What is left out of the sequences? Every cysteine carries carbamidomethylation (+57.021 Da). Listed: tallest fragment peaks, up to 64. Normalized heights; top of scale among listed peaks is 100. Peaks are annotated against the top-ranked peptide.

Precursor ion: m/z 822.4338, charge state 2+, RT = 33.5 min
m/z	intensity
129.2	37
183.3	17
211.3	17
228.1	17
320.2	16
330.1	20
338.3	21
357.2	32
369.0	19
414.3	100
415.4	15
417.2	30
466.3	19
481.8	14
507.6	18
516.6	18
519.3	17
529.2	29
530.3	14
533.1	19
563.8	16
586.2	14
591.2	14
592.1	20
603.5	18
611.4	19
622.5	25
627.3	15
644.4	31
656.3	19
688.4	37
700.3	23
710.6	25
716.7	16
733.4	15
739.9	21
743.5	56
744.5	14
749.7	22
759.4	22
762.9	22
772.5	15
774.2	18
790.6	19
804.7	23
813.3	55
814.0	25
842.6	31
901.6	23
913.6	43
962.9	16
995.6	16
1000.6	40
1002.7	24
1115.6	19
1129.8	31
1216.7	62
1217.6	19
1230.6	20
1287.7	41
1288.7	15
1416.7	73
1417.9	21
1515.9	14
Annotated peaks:
414.3	y(4)
529.2	y(5)
743.5	y(7)
842.6	y(8)
913.6	y(9)
1000.6	y(10)
1129.8	y(11)
1216.7	y(12)
1287.7	y(13)
1416.7	y(14)
1515.9	y(15)
228.1	b(2)
357.2	b(3)
644.4	b(6)
901.6	b(9)
1002.7	b(10)
1115.6	b(11)
1230.6	b(12)
211.3	b(2)-NH3
627.3	b(6)-NH3
813.3	precursor-H2O²⁺
415.4	y(4) iso1
744.5	y(7) iso1
1217.6	y(12) iso1
1288.7	y(13) iso1
1417.9	y(14) iso1
Assignment: KVEASESAVTIDAPAR
Reliability: near certain, 99%
Alternatives: none
Mods: none
Elemental formula: C69H118N20O26
Intensity explained: 53%
Backbone bonds with an ion: 12 of 15
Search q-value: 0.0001
Precursor neutral mass: 1642.853 Da

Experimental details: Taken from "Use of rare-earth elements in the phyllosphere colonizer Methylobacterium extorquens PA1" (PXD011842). The origin of the sample is Methylorubrum extorquens PA1. Sample conditions: strain: PA1; material: bacterial cells; setting: in planta (Arabidopsis thaliana phyllosphere). The digestion used trypsin. The spectra come from Orbitrap Fusion, and fragmentation was by HCD. Expect fragment mass errors of up to 0.5 m/z.